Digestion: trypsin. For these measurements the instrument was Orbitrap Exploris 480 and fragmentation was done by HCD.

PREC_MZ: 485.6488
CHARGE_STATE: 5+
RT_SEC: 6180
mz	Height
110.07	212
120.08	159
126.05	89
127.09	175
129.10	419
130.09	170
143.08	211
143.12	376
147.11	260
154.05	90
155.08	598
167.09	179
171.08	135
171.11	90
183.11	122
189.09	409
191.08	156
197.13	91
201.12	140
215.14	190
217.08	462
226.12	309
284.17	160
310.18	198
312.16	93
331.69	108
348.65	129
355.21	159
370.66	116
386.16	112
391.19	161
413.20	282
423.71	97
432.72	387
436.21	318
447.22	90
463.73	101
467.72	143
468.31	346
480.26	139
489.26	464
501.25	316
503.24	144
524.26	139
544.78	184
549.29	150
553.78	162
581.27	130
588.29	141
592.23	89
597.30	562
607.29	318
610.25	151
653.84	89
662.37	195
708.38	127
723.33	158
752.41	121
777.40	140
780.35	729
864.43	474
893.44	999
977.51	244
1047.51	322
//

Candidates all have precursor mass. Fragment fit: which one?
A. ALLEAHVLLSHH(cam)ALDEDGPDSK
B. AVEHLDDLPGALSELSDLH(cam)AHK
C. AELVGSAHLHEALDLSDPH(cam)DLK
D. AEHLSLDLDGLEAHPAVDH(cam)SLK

(B)
Counting the matched b and y ions gives 2 for A, 20 for B, 2 for C and 3 for D.

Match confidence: 90%
Explained peaks: imm(H) 110.07 | internal-PG-CO 127.09 | y1-H2O 129.10 | y1-NH3 130.09 | a2 143.12 | y1 147.11 | internal-PG 155.08 | b2 171.11 | internal-LS-H2O 183.11 | internal-SE-CO 189.09 | internal-LS 201.12 | internal-SE 217.08 | internal-PGA 226.12 | y2 284.17 | y5 2+ 331.69 | y3 355.21 | y7-H2O 2+ 423.71 | y7 2+ 432.72 | b8 2+ 447.22 | y8-H2O 2+ 480.26 | y8 2+ 489.26 | b10 2+ 524.26 | y9-H2O 2+ 544.78 | y4 549.29 | y9 2+ 553.78 | y10-H2O 2+ 588.29 | y10 2+ 597.30 | y11 2+ 653.84 | y5 662.37 | y6 777.40 | b7 780.35 | y7 864.43 | b8 893.44 | y8 977.51 | b10 1047.51